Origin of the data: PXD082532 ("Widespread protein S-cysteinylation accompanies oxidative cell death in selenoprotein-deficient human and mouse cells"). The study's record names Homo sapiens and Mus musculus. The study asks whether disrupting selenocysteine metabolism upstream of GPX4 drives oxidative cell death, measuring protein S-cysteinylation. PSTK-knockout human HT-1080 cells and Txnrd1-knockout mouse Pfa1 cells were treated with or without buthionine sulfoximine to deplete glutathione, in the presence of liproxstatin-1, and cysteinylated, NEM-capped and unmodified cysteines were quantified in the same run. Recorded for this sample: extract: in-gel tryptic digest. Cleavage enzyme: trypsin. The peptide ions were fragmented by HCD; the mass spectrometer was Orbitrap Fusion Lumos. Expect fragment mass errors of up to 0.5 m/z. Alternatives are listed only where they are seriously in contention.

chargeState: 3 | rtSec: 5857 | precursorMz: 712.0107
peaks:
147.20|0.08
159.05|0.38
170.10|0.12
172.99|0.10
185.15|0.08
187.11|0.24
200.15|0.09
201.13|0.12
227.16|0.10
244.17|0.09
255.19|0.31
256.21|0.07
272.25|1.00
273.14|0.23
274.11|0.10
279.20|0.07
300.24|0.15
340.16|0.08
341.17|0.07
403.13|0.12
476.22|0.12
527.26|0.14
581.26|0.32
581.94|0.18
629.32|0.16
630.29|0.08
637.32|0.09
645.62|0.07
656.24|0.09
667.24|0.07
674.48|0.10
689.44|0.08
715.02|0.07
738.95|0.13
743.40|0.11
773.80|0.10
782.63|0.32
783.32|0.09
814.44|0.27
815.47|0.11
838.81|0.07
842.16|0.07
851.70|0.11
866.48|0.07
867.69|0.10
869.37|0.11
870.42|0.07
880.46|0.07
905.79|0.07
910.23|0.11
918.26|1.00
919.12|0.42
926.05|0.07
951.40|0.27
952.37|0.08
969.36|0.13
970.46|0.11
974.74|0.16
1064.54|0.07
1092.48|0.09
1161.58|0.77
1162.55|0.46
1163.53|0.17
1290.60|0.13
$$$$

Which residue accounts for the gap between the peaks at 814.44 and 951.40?
The two peaks differ by 136.96; this matches histidine (H), residue mass 137.06.

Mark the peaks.
403.13  y2
629.32  y4
743.40  y5
814.44  y6
951.40  y7
476.22  y7^2
1064.54  y8
1161.58  y9
581.26  y9^2
1290.60  y10
738.95  y11^2
782.63  y12^2
838.81  y13^2
867.69  y14^2
918.26  y15^2
974.74  y16^2
300.24  b2
201.13  b3^2
866.48  b15^2
272.25  a2
159.05  imm. W
630.29  y4+i
815.47  y6+i
952.37  y7+i
1162.55  y9+i

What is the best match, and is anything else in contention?
WITGLSWEPLHANPEC(+125.05)R (0.99)

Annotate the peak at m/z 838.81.
At m/z 838.81 the ion is y13^2, which denotes the last 13 residues (LSWEPLHANPECR), charge 2+.

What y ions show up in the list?
y2, y4, y5, y6, y7, y8, y9, y10, y11, y12, y13, y14, y15 and y16.

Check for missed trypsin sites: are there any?
There are none.